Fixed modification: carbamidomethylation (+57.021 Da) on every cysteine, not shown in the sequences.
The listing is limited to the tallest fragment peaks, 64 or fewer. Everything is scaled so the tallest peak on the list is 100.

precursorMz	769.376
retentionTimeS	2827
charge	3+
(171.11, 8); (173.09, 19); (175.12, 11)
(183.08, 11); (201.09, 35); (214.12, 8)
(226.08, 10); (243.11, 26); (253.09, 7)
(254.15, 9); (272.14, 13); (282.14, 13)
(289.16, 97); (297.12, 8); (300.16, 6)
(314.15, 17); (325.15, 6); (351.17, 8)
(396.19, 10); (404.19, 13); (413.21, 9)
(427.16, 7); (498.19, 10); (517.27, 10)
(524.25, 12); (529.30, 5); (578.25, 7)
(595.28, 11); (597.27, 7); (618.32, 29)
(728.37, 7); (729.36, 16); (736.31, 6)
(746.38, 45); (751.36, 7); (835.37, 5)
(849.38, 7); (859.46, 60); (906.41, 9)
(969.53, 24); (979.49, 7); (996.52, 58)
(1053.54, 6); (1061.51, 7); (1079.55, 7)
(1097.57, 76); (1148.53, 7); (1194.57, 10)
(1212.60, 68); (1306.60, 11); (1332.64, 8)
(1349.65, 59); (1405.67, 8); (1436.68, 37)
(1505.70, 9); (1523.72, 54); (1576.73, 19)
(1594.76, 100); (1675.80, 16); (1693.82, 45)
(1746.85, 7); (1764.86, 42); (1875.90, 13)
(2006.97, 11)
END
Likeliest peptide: EAVNQAVASSHDTHLQTIDNR (99%)
Mods: none | Explained intensity: 87% | From protein: Uncharacterized protein (g.15775, A0A1B6F746) | Residues: 277-297
Peak labels:
int(AV): 171.11
a2: 173.09
y1: 175.12
b2-H2O: 183.08
b2: 201.09
int(VN): 214.12
int(NQ): 243.11
int(HD): 253.09
y2-NH3: 272.14
b3-H2O: 282.14
y2: 289.16
b3: 300.16
int(NQA): 314.15
b4-H2O: 396.19
y3: 404.19
int(AVNQ): 413.21
int(SSHD): 427.16
y4: 517.27
b5-H2O: 524.25
b6-H2O: 595.28
y5: 618.32
y6-H2O: 728.37
y6-NH3: 729.36
y6: 746.38
y7: 859.46
y8-NH3: 979.49
y8: 996.52
y9-H2O: 1079.55
y9: 1097.57
y10-H2O: 1194.57
y10: 1212.60
y11-NH3: 1332.64
y11: 1349.65
y12: 1436.68
y13-H2O: 1505.70
y13: 1523.72
y14-H2O: 1576.73
y14: 1594.76
y15-H2O: 1675.80
y15: 1693.82
y16-H2O: 1746.85
y16: 1764.86
y17-NH3: 1875.90
y18: 2006.97

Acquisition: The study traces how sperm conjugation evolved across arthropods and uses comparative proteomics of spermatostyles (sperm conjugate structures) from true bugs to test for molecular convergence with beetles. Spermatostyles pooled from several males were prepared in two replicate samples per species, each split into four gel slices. Experimental condition: organism: Cuerna striata; material: spermatostyles (pooled from several males); extract: SDS-PAGE gel slice, in-gel tryptic digest; fraction: gel slice 3. The peptides result from digestion with trypsin. For these measurements the instrument was Orbitrap Fusion Lumos.